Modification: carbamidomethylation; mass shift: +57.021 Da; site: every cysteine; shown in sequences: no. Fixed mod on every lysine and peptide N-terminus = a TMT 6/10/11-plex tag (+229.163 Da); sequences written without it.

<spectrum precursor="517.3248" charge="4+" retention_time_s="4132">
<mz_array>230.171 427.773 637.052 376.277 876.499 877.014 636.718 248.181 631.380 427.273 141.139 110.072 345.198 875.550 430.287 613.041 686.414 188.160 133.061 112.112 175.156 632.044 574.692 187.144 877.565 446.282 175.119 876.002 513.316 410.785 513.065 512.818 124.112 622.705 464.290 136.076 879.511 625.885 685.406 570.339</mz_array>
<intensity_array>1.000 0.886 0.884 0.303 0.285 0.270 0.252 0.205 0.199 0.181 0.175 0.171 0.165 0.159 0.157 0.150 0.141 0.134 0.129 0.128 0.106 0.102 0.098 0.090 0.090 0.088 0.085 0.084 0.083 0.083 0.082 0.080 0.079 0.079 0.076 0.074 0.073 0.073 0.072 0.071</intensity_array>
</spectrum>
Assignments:
| m/z | ion |
|---|---|
| 376.277 | y1 +K |
| 410.785 | y3^2 +SK |
| 625.885 | y7^2 |
| 574.692 | y9^3 +KN |
| 345.198 | b1 +D |
| 512.818 | prec-H2O^4 |
| 513.065 | prec-NH3^4 |
| 230.171 | cleaved tag |
| 513.316 | prec-NH3^4 13C |
ID: DKNTDTLSKK, 90%
Mass error: +7.1 ppm
Backbone bonds with an ion: 4 of 9
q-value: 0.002
Order not fixed by the main ion series: K2-N3, T4-L7, S8-K9

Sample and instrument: Proteins were proteolysed with trypsin. Measured on Q Exactive HF.